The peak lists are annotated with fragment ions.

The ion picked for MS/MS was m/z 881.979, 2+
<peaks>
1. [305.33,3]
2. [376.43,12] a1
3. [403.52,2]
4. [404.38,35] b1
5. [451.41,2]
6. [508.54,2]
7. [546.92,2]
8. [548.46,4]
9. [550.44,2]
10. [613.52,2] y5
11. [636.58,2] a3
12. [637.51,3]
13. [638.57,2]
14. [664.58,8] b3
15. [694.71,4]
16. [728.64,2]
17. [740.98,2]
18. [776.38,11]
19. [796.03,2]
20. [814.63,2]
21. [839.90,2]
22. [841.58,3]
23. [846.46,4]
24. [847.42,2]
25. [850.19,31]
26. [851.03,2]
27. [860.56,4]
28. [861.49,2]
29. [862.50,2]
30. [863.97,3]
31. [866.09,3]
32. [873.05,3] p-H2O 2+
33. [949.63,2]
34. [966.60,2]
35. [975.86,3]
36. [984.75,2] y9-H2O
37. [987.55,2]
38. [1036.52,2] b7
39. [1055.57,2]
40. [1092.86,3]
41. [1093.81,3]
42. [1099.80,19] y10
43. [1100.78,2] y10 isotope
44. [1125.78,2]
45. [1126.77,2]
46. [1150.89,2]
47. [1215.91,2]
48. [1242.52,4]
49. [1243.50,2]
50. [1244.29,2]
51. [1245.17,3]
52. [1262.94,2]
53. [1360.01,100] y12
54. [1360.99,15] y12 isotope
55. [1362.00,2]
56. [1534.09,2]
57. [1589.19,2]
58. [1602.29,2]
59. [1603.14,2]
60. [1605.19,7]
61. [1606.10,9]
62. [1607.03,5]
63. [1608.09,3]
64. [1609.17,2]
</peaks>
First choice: [+304.2071]-VPYPGMSNPEVIR, 99%
Molecular formula: C73[13C]7H128N18[15N]2O22S
Monoisotopic mass: 1761.9408 Da
Matched intensity: 54%
From protein: Tyrosine-protein kinase Blk (BLK, P51451)
Position in protein: 434-446
Organism: Homo sapiens

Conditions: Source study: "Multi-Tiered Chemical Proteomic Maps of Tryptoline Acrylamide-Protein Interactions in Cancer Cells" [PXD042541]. Sample from Homo sapiens. Conditions of this sample: strain: Ramos; material: cells. The protein sample was treated with trypsin for digestion. Frag. method: CID. Expect fragment mass errors of up to 0.5 m/z.